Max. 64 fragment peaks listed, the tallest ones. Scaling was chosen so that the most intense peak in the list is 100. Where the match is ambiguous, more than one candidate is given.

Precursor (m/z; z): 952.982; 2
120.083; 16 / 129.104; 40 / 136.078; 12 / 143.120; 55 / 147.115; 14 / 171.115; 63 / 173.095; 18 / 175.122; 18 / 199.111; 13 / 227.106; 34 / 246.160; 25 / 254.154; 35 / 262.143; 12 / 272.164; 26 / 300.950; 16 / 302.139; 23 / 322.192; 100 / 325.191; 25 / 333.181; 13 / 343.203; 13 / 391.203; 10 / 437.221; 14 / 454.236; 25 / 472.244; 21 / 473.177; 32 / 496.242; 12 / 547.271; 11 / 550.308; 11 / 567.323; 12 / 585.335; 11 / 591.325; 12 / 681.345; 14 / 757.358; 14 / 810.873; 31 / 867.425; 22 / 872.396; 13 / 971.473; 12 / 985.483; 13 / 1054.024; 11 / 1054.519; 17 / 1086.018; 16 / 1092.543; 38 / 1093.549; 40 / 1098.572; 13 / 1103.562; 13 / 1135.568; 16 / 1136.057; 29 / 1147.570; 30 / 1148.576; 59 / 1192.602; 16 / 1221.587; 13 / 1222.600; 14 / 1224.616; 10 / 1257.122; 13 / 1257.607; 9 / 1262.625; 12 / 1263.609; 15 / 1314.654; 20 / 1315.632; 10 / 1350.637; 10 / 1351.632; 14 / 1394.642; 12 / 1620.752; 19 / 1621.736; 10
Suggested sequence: KFDSLSELLDNFYADK
Assignment confidence: 0.90
Bond coverage: 11 of 15
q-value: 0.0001
Source protein: Rqc2 homolog RqcH (fbnA, A0A1D2KVW8)
Species: Brochothrix thermosphacta
Precursor neutral mass: 1903.949 Da
What each peak is: 147.115 -> y1 | 262.143 -> y2 | 333.181 -> y3 | 496.242 -> y4 | 757.358 -> y6 | 872.396 -> y7 | 985.483 -> y8 | 1098.572 -> y9 | 1314.654 -> y11 | 391.203 -> b3 | 591.325 -> b5 | 1148.576 -> b10 | 1262.625 -> b11 | 129.104 -> y1-H2O | 120.083 -> imm. F | 136.078 -> imm. Y
Probable second peptide in the scan: GLTAEIVTEISNM[Oxidation]KEEPQWMLDFR/3 at m/z 951.81, with 171.115 -> b2 | 175.122 -> y1 | 272.164 -> b3 | 322.192 -> y2 | 343.203 -> b4 | 437.221 -> y3 | 472.244 -> b5 | 550.308 -> y4 | 585.335 -> b6 | 681.345 -> y5 | 867.425 -> y6 | 1092.543 -> y8 | 1221.587 -> y9 | 1350.637 -> y10

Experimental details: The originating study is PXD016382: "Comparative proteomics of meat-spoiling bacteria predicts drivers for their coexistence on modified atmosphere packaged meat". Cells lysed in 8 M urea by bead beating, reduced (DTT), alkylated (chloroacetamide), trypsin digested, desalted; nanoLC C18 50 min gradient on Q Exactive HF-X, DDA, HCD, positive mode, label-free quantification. Digestion of the proteins employed trypsin. The measurements used Q Exactive HF-X as the mass spectrometer and HCD for fragmentation.